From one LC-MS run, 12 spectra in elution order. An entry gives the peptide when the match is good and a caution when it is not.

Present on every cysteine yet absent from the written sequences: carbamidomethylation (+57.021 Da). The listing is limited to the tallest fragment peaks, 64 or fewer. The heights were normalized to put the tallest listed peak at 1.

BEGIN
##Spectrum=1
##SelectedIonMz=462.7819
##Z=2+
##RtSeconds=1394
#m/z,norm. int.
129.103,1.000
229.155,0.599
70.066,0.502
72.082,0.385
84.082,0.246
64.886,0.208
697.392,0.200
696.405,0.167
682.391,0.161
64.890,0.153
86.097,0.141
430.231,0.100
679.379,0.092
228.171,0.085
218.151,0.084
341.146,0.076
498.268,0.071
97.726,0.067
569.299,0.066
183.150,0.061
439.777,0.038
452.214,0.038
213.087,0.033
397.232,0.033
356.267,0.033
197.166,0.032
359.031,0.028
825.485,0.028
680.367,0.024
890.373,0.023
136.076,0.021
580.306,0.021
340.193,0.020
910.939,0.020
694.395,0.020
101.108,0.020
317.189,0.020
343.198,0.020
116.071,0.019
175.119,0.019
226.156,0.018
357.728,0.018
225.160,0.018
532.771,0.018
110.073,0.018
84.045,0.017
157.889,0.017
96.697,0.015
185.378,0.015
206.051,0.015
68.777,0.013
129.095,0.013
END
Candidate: VKKPENPL
Estimated probability: 0.99
Theoretical neutral mass: 923.5440 Da
From protein: Uncharacterized protein (NEMVEDRAFT_v1g233305, A7SK16)
Matched peaks: 70.066: Imm-P | 72.082: Imm-V | 84.045: Imm-E-H2O | 84.082: Imm-K-NH3 | 86.097: Imm-L/I | 101.108: Imm-K | 226.156: internal KP | 228.171: b2 | 229.155: y2 | 340.193: b6-NH3++ | 341.146: internal PEN | 343.198: y3 | 356.267: b3 | 397.232: b7++ | 569.299: y5 | 679.379: b6-NH3 | 680.367: y6-NH3 | 696.405: b6 | 697.392: y6 | 825.485: y7

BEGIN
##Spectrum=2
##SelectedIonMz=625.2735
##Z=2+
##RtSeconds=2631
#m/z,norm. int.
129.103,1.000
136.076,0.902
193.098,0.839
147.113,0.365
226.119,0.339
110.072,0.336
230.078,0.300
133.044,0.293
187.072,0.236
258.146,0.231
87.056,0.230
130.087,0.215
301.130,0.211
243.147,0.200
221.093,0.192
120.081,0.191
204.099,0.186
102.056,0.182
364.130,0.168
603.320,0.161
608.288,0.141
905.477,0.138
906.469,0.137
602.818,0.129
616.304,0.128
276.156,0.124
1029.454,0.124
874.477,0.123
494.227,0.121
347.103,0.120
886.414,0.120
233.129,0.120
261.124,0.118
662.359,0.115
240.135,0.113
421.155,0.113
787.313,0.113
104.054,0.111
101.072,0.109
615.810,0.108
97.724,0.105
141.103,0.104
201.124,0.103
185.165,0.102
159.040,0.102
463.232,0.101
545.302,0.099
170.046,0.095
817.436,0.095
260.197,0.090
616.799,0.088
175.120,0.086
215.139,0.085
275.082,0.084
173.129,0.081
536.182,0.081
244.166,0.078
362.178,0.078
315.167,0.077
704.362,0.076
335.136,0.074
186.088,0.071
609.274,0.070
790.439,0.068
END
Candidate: GYNKYPYCNA
Estimated probability: 0.99
Theoretical neutral mass: 1248.5234 Da
Matched peaks: 87.056: Imm-N | 133.044: Imm-C(cam) | 136.076: Imm-Y | 186.088: y2-H2O | 187.072: y2-NH3 | 193.098: a2 | 204.099: y2 | 221.093: b2 | 335.136: b3 | 347.103: y3-NH3 | 362.178: b6++ | 364.130: y3 | 421.155: internal PYC | 463.232: b4 | 608.288: b5-H2O | 609.274: b5-NH3 | 787.313: y6 | 886.414: b7 | 1029.454: y8

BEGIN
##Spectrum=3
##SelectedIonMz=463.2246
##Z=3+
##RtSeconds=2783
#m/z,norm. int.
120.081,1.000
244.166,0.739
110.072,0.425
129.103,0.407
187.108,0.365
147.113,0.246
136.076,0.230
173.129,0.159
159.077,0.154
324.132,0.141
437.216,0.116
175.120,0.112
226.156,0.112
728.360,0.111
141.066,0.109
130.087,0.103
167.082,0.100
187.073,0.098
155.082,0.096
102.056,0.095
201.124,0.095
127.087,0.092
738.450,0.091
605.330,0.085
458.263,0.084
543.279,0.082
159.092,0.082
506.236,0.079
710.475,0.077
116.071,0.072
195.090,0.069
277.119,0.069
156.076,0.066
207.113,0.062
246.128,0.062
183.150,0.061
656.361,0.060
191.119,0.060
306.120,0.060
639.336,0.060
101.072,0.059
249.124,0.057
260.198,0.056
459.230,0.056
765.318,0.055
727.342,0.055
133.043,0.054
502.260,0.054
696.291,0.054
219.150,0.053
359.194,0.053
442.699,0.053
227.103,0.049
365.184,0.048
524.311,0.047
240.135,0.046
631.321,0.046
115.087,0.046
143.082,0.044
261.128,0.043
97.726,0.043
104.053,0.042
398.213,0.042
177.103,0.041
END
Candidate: HGELSDGSFVDPK
Estimated probability: 0.75
Other possibilities: anything else (prob. 0.25)
Matched peaks: 102.056: Imm-E | 110.072: Imm-H | 120.081: Imm-F | 129.103: y1-H2O | 130.087: y1-NH3 | 147.113: y1 | 159.077: internal GE-CO | 173.129: internal LS-CO | 187.073: internal GE | 195.090: b2 | 201.124: internal LS | 226.156: y2-H2O | 244.166: y2 | 306.120: b3-H2O | 324.132: b3 | 359.194: y3 | 437.216: b4 | 458.263: y4 | 506.236: b5-H2O | 605.330: y5 | 696.291: b7 | 765.318: b8-H2O

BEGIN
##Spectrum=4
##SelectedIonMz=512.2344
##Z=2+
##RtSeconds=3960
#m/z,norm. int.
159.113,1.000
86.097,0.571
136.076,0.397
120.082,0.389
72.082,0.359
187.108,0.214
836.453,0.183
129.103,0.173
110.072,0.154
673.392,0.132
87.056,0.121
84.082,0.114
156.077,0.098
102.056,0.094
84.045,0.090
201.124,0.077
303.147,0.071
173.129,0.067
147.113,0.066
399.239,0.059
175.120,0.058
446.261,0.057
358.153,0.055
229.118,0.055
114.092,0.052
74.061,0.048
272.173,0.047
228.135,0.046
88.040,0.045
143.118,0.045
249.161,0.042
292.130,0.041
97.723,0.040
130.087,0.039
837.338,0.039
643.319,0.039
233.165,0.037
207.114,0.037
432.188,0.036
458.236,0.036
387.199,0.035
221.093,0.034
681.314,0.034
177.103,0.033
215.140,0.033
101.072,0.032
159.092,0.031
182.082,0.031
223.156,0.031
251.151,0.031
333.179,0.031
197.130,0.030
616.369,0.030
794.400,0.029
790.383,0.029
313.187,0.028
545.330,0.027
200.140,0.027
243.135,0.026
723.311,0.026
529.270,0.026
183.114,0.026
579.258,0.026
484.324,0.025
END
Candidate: SVNGSFEFH
Estimated probability: 0.70
Other possibilities: anything else (prob. 0.30)
Matched peaks: 72.082: Imm-V | 84.045: Imm-E-H2O | 87.056: Imm-N | 102.056: Imm-E | 110.072: Imm-H | 120.082: Imm-F | 156.077: y1 | 159.113: a2 | 187.108: b2 | 292.130: internal GSF | 303.147: y2 | 432.188: y3 | 579.258: y4 | 723.311: y6

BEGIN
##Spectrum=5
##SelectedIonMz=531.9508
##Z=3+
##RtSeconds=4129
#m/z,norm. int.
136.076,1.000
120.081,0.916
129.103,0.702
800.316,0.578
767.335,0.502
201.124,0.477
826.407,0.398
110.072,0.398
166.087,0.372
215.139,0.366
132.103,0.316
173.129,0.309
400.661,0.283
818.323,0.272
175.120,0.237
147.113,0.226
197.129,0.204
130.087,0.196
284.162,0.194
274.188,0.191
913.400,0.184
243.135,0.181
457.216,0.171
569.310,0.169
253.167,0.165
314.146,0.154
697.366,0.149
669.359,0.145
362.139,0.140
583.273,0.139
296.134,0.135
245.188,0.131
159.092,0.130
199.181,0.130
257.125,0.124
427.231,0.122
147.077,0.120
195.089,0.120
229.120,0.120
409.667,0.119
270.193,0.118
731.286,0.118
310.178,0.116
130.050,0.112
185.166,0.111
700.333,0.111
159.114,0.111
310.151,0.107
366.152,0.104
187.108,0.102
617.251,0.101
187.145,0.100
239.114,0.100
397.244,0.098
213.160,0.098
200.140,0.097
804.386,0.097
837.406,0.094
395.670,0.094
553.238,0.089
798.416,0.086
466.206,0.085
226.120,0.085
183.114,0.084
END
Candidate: LRPSDQEVEIIGHT
Estimated probability: 0.99
Theoretical neutral mass: 1592.8158 Da
From protein: Sarcosine dehydrogenase, mitochondrial (NEMVEDRAFT_v1g174872, A7SVT6)
Matched peaks: 110.072: Imm-H | 175.120: b3-H2O++ | 239.114: y2-H2O | 253.167: b2-NH3 | 257.125: y2 | 270.193: b2 | 296.134: y3-H2O | 314.146: y3 | 427.231: y4 | 569.310: b5 | 669.359: y6 | 697.366: b6 | 798.416: a7 | 826.407: b7

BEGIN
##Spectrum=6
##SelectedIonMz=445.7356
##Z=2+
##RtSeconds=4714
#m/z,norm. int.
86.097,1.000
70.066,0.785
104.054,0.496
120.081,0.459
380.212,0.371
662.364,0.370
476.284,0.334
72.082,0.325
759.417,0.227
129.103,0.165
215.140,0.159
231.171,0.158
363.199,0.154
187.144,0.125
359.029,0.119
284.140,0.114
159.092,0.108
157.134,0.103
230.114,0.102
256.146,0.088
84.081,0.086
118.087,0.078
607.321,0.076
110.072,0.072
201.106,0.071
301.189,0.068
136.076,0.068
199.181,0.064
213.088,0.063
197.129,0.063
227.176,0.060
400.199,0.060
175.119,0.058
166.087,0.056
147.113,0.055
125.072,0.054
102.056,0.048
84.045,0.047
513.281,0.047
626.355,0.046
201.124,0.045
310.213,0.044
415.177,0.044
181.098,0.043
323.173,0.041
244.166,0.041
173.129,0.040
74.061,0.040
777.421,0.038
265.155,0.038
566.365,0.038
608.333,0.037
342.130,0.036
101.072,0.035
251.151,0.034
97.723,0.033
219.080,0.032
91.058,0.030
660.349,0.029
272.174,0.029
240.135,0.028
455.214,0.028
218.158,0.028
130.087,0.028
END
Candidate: MPWLTSR
Estimated probability: 0.95
Theoretical neutral mass: 889.4480 Da
From protein: Alpha actinin (NEMVEDRAFT_v1g206855, A7S4X0)
Matched peaks: 70.066: Imm-P | 74.061: Imm-T | 86.097: Imm-L/I | 104.054: Imm-M | 159.092: Imm-W | 175.119: y1 | 187.144: internal LT-CO | 197.129: internal LT-H2O | 201.106: a2 | 215.140: internal LT | 256.146: internal PW-CO | 284.140: internal PW | 323.173: y5-NH3++ | 363.199: y3 | 380.212: y6++ | 415.177: b3 | 476.284: y4 | 662.364: y5 | 759.417: y6

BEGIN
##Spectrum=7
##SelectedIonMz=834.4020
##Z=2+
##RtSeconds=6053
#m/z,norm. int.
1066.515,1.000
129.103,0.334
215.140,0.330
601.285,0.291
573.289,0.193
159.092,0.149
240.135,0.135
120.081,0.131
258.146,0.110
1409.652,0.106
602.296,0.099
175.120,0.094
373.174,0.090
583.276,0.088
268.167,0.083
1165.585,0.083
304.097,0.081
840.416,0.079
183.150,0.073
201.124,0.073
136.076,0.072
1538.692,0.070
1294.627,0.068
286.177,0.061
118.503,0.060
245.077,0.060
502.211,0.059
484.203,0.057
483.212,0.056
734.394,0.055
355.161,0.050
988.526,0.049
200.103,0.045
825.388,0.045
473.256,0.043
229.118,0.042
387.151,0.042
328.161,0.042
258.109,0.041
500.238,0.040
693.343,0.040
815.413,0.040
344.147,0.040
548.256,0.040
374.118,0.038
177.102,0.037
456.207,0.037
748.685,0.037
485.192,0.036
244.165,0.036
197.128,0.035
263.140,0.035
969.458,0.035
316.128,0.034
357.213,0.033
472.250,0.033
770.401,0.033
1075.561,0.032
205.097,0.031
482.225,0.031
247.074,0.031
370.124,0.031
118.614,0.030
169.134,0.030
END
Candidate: KEDEVPEFGQFWR picked at isotope +1
Estimated probability: 0.99
Theoretical neutral mass: 1665.7787 Da
From protein: ATP synthase subunit b (NEMVEDRAFT_v1g203782, A7RXX3)
Matched peaks: 120.081: Imm-F | 159.092: Imm-W | 169.134: internal VP-CO | 175.120: y1 | 177.102: internal FG-CO | 197.128: internal VP | 201.124: internal EV-CO | 205.097: internal FG | 229.118: internal EV | 240.135: b2-H2O | 245.077: internal ED | 258.146: b2 | 344.147: internal DEV | 355.161: b3-H2O | 373.174: b3 | 374.118: internal EDE | 484.203: b4-H2O | 485.192: b4-NH3 | 502.211: b4 | 573.289: a5 | 583.276: b5-H2O | 601.285: b5 | 693.343: y5 | 825.388: precursor-NH3++ | 840.416: y6 | 969.458: y7 | 1066.515: y8 | 1165.585: y9 | 1294.627: y10 | 1409.652: y11 | 1538.692: y12

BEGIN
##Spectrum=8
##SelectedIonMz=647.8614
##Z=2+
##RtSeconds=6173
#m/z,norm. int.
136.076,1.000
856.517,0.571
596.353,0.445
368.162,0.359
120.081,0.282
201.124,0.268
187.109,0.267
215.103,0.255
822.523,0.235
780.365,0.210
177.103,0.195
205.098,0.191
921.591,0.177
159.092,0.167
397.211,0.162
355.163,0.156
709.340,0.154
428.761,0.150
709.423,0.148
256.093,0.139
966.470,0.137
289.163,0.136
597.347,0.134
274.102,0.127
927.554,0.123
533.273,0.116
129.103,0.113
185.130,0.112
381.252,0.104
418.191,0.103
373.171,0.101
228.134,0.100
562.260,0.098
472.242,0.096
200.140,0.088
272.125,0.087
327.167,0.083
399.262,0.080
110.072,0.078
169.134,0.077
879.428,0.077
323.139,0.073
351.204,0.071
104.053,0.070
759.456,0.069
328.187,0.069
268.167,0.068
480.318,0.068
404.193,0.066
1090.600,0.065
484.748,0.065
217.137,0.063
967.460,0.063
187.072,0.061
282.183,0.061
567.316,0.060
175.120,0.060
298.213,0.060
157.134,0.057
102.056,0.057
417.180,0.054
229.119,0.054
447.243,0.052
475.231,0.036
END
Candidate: GFYAPGLTVELK
Estimated probability: 0.65
Other possibilities: anything else (prob. 0.35)
Matched peaks: 102.056: Imm-E | 120.081: Imm-F | 129.103: y1-H2O | 136.076: Imm-Y | 177.103: a2 | 205.098: b2 | 268.167: internal PGL | 368.162: b3 | 428.761: y8++ | 759.456: y7 | 856.517: y8 | 927.554: y9

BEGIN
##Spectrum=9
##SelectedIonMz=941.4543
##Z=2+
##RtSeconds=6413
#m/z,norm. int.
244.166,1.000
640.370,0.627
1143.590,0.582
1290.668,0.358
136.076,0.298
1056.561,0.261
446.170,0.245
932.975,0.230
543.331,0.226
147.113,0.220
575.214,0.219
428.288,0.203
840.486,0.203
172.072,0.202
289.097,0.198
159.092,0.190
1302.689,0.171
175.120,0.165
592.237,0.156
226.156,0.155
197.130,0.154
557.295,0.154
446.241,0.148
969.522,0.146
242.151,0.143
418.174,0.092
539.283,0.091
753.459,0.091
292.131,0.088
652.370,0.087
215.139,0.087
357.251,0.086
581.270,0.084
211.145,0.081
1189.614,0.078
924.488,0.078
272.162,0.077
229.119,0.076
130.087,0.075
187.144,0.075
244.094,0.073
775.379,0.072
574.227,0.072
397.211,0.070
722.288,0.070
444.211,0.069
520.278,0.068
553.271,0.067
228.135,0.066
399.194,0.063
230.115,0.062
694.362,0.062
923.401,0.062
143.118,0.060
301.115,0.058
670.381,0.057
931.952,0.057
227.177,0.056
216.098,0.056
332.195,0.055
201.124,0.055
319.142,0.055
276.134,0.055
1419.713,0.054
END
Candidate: SGFGNEFSSESLPDALPK
Estimated probability: 0.99
Theoretical neutral mass: 1880.8792 Da
From protein: Homogentisate 1,2-dioxygenase (NEMVEDRAFT_v1g239778, A7RPG9)
Matched peaks: 130.087: y1-NH3 | 147.113: y1 | 172.072: internal GN | 201.124: internal SL | 211.145: internal LP | 216.098: internal NE-CO | 226.156: y2-H2O | 244.094: internal NE | 244.166: y2 | 292.131: b3 | 301.115: internal GNE | 319.142: internal FGN | 357.251: y3 | 397.211: internal LPDA | 428.288: y4 | 446.170: b5-NH3 | 574.227: b6-H2O | 575.214: b6-NH3 | 592.237: b6 | 640.370: y6 | 722.288: b7-NH3 | 753.459: y7 | 840.486: y8 | 969.522: y9 | 1056.561: y10 | 1143.590: y11 | 1290.668: y12 | 1419.713: y13

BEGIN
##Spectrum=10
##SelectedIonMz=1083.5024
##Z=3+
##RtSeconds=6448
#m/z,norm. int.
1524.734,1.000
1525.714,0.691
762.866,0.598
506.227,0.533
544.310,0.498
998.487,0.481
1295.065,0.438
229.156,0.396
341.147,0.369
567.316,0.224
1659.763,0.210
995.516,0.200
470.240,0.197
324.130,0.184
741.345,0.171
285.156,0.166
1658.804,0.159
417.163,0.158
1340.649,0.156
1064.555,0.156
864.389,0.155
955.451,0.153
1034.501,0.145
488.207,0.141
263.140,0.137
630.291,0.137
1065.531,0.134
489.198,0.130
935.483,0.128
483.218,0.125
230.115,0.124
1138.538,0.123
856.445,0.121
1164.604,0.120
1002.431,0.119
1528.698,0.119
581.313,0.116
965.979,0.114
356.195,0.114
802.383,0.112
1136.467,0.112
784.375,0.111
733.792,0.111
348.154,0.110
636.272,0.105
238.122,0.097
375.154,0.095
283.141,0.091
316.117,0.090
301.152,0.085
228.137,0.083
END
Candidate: GTAFEAASTDGGAVTAEDAPSSDTNNELSSFVK picked at isotope +2
Estimated probability: 0.60
Other possibilities: anything else (prob. 0.40)
Matched peaks: 228.137: internal GAV | 229.156: y2-NH3 | 230.115: b3 | 285.156: internal GGAV | 316.117: internal AED | 348.154: internal AFE | 375.154: internal ASTD | 417.163: internal TAED | 506.227: b5 | 567.316: y5 | 630.291: b7-H2O | 762.866: y14++ | 1340.649: y12 | 1524.734: y14

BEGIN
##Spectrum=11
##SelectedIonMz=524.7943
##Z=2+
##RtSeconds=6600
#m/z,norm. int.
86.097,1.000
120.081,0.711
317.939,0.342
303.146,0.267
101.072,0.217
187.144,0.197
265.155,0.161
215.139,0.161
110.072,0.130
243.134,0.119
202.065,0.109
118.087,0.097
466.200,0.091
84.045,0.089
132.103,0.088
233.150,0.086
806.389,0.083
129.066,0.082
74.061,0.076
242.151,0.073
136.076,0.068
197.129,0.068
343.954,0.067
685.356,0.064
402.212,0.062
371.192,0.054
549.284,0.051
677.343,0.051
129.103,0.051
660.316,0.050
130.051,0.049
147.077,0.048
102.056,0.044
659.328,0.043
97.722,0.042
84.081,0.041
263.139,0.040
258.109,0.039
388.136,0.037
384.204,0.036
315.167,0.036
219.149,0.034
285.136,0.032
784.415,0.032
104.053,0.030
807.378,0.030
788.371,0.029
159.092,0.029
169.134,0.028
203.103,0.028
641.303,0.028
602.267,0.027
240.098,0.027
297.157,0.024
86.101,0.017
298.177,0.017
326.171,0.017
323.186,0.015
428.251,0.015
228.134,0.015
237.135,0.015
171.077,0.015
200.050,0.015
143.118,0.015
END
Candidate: VSQLEQVFV
Estimated probability: 0.60
Other possibilities: anything else (prob. 0.40)
Matched peaks: 84.045: Imm-E-H2O | 86.097: Imm-L/I | 101.072: Imm-Q | 102.056: Imm-E | 118.087: y1 | 120.081: Imm-F | 265.155: y2 | 297.157: b3-H2O | 315.167: b3 | 371.192: internal QLE | 428.251: b4 | 685.356: b6 | 784.415: b7

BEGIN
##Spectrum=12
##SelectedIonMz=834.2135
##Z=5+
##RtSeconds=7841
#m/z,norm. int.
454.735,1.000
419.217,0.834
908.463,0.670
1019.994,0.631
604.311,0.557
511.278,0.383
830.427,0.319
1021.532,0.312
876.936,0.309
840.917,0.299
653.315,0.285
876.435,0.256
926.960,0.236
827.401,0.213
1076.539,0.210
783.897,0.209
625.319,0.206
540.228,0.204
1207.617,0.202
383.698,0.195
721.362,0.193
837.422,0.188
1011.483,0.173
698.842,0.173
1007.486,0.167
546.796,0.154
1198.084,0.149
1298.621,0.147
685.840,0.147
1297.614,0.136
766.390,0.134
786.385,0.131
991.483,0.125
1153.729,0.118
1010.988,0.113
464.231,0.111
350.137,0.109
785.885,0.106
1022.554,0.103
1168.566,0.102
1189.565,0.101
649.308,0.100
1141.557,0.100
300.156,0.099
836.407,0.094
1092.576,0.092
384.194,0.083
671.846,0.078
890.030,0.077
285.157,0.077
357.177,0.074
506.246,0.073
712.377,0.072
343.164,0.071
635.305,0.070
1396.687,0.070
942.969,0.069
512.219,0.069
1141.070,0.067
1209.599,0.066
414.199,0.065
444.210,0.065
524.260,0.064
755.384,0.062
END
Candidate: RHETLEAAIADYAETVNELGETANGLVESNHPESEQIK picked at isotope +2
Estimated probability: 0.99
Theoretical neutral mass: 4163.9883 Da
From protein: Spectrin beta chain (NEMVEDRAFT_v1g165235, A7S1C0)
Matched peaks: 285.157: internal NGL | 300.156: internal IAD | 343.164: internal VNE | 350.137: internal ADY | 357.177: internal NEL | 383.698: b6++ | 414.199: internal NELG | 419.217: b7++ | 444.210: internal ETVN | 454.735: b8++ | 506.246: b4-H2O | 511.278: b9++ | 524.260: b4 | 546.796: b10++ | 604.311: b11++ | 649.308: y11++ | 685.840: b12++ | 698.842: y12++ | 721.362: b13++ | 755.384: y13++ | 766.390: b6 | 783.897: y14++ | 785.885: b14++ | 786.385: b14++ 13C | 827.401: b15-H2O++ | 830.427: y7 | 836.407: b15++ | 837.422: b7 | 840.917: y15++ | 876.435: y16++ | 876.936: b16-H2O++ | 908.463: b8 | 926.960: y17++ | 942.969: b17++ | 991.483: y18++ | 1007.486: b18++ | 1010.988: y19-H2O++ | 1011.483: y19-NH3++ | 1019.994: y19++ | 1076.539: y20++ | 1092.576: b10 | 1168.566: y10 | 1189.565: y22-NH3++ | 1198.084: y22++ | 1207.617: b11 | 1297.614: y11 | 1298.621: y11 13C | 1396.687: y12

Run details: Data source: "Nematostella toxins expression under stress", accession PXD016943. Sampled organism(s): Nematostella vectensis. The study asks how abiotic stress affects venom (toxin) production in the sea anemone Nematostella vectensis from populations along a latitudinal cline. For proteomics, female polyps from a Massachusetts and a North Carolina population were exposed to a combined stress (heat, salinity, UV) or kept at control conditions, and their proteomes were compared by label-free quantification, with control and stress samples run in pairs and technical triplicates. Conditions of this sample: material: whole polyps (3 females pooled); strain: North Carolina population; treatment: control (20 °C, normal conditions). Digest: trypsin. Measured on Q Exactive (HCD).